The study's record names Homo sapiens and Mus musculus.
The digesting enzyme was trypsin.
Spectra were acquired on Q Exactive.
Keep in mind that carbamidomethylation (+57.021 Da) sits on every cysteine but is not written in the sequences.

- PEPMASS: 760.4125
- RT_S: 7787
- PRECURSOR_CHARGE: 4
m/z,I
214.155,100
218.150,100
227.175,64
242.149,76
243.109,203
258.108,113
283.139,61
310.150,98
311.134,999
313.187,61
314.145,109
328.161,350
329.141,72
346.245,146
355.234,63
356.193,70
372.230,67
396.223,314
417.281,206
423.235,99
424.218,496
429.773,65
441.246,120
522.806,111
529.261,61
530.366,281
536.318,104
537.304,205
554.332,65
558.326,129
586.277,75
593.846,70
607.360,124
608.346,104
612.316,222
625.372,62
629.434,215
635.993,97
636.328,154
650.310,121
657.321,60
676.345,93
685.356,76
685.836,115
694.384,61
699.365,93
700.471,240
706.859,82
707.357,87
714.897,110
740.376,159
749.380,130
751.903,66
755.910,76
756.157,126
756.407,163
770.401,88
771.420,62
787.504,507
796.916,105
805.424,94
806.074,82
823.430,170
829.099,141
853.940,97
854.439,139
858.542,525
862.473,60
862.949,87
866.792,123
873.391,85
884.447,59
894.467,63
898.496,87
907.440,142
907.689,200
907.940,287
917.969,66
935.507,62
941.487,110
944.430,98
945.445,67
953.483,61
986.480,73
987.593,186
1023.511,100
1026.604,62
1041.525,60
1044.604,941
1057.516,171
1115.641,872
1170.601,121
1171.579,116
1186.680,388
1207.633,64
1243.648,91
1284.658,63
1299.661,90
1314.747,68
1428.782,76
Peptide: QAQILASEAEKAEQINQAAGEASAVLAKAK
Confidence: 90%
Modified residues: none
Monoisotopic mass: 3037.6044 Da
Precursor mass error: +5.4 ppm
Bond coverage: 22 of 29
Residues whose order the peaks leave open: Q1-Q3, S7-E10, A12-E13, A29-K30
Identified fragments: QI-CO internal (214.16), y2 (218.15), IL internal (227.18), QI internal (242.15), NQ internal (243.11), EQ internal (258.11), b3-H2O (310.15), b3-NH3 (311.13), AQI internal (313.19), NQA internal (314.15), b3 (328.16), y3 (346.25), QIL internal (355.23), QIN internal (356.19), y4 (417.28), b4-H2O (423.24), b4-NH3 (424.22), y9^2 (429.77), b4 (441.25), y11^2 (522.81), y5 (530.37), b5-H2O (536.32), b5-NH3 (537.30), b5 (554.33), y12^2 (558.33), y13^2 (593.85), b6-H2O (607.36), b6-NH3 (608.35), b12-NH3^2 (612.32), b6 (625.37), y6 (629.43), b13-H2O^2 (676.35), b13^2 (685.36), b7-H2O (694.38), y7 (700.47), y15^2 (714.90), b14-H2O^2 (740.38), b14^2 (749.38), p-H2O^4 (755.91), p-NH3^4 (756.16), p-NH3^4 M+1 (756.41), y8 (787.50), b15-H2O^2 (796.92), y24^3 (805.42), b8-H2O (823.43), y25^3 (829.10), b16-H2O^2 (853.94), b16-NH3^2 (854.44), y9 (858.54), b16^2 (862.95), y26^3 (866.79), b9-H2O (894.47), b17-H2O^2 (917.97), y19^2 (935.51), b18-H2O^2 (953.48), y10 (987.59), b10-H2O (1023.51), y11-H2O (1026.60), b10 (1041.53), y11 (1044.60), y12 (1115.64), y13 (1186.68), y24^2 (1207.63), y14 (1314.75), y15 (1428.78)